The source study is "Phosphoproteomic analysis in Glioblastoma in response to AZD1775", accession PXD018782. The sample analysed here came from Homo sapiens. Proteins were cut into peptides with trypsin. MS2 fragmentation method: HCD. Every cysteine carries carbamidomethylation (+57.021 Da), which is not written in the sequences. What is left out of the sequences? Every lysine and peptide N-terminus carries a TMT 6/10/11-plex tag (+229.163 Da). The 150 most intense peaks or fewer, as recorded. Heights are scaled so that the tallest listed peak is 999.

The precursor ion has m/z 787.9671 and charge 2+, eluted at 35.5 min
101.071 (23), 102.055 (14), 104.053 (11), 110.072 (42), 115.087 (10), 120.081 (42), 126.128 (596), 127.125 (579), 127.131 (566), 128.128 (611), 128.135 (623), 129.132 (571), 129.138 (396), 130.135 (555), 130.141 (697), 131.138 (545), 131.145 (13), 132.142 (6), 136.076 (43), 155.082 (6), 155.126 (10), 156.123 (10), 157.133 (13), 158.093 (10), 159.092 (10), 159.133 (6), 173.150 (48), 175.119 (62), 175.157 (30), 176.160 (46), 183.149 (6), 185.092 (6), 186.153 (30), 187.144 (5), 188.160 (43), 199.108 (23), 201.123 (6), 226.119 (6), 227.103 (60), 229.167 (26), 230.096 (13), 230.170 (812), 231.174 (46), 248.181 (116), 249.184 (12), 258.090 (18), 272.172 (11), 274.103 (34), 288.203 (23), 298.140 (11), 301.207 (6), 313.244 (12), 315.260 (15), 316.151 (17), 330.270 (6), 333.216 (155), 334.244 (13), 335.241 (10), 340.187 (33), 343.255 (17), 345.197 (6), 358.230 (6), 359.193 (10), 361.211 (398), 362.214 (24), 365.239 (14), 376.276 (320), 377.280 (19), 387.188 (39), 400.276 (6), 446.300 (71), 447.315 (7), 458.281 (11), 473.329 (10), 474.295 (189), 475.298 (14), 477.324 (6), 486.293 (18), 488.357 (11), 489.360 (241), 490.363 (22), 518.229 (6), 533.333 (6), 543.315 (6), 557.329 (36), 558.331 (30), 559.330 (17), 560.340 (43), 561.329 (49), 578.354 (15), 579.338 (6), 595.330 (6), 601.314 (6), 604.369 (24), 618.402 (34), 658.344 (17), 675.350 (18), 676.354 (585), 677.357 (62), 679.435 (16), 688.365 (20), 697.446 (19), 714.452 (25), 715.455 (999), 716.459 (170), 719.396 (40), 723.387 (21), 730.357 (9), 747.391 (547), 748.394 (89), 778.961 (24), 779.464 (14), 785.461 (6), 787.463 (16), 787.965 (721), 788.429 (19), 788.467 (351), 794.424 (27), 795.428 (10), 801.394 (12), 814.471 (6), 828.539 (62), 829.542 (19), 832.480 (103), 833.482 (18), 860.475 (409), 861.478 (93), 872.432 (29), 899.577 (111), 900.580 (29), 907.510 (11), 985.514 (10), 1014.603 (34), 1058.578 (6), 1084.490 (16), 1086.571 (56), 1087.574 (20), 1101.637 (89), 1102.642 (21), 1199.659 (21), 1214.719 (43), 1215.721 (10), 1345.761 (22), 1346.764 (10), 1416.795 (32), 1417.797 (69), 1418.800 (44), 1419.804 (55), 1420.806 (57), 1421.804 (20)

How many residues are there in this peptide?
10 amino acid residues.

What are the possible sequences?
MISDAIPELK [0.99]

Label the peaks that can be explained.
102.06 = imm E; 104.05 = imm M; 126.13 = reporter ion; 127.13 = reporter ion; 127.13 = reporter ion; 128.13 = reporter ion; 128.14 = reporter ion; 129.13 = reporter ion; 129.14 = reporter ion; 130.14 = reporter ion; 130.14 = reporter ion; 131.14 = reporter ion; 131.15 = reporter ion; 132.14 = reporter ion M+1; 199.11 = PE-CO internal; 201.12 = IS internal; 227.10 = PE internal; 230.17 = intact tag; 231.17 = intact tag M+1; 274.10 = SDA internal; 298.14 = ISD-H2O internal; 316.15 = ISD internal; 333.22 = a1; 340.19 = IPE internal; 361.21 = b1; 362.21 = b1 M+1; 376.28 = y1; 377.28 = y1 M+1; 387.19 = ISDA internal; 446.30 = a2; 474.30 = b2; 475.30 = b2 M+1; 489.36 = y2; 490.36 = y2 M+1; 533.33 = a3; 543.32 = b3-H2O; 561.33 = b3; 618.40 = y3; 658.34 = b4-H2O; 676.35 = b4; 677.36 = b4 M+1; 697.45 = y4-H2O; 715.46 = y4; 716.46 = y4 M+1; 719.40 = a5; 747.39 = b5; 748.39 = b5 M+1; 778.96 = p-H2O 2+; 779.46 = p-H2O 2+ M+1; 787.97 = p 2+; 788.47 = p 2+ M+1; 828.54 = y5; 829.54 = y5 M+1; 832.48 = a6; 833.48 = a6 M+1; 860.48 = b6; 861.48 = b6 M+1; 899.58 = y6; 900.58 = y6 M+1; 1014.60 = y7; 1058.58 = a8; 1086.57 = b8; 1087.57 = b8 M+1; 1101.64 = y8; 1102.64 = y8 M+1; 1199.66 = b9; 1214.72 = y9; 1215.72 = y9 M+1

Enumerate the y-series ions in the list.
y1, y2, y3, y4, y5, y6, y7, y8 and y9.

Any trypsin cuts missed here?
There are none.

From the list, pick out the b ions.
b1, b2, b3, b4, b5, b6, b8 and b9.

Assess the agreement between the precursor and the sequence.
The m/z should be 787.9650 in theory, so the error is +2.6 ppm.